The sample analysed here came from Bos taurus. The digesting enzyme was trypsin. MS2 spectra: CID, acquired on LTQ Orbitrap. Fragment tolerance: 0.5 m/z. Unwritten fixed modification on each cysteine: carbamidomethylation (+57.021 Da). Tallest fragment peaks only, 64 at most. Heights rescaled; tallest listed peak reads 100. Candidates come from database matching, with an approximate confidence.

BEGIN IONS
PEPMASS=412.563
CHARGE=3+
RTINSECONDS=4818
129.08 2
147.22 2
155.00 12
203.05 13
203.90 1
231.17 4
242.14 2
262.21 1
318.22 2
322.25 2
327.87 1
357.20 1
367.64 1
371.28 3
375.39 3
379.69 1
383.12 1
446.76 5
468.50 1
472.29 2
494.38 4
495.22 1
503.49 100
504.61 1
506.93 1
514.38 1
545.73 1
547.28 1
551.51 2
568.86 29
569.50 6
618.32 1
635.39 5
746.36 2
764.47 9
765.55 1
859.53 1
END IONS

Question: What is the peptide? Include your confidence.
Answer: VMLKEPYIDK
Match confidence: 0.99

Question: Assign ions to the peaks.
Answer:
ion	m/z
y(8)++	503.49
y(9)++	568.86
a(2)	203.05
y(6)	764.47
y(5)	635.39
y(7)++	446.76
y(8)-H2O++	494.38
b(2)	231.17
y(3)	375.39
y(5)++	318.22
y(6) iso1	765.55

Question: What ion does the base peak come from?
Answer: The signal at m/z 503.49 corresponds to y(8)++, namely the last 8 residues (LKEPYIDK), charge 2+.

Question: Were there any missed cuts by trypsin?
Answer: 1 found, after K4.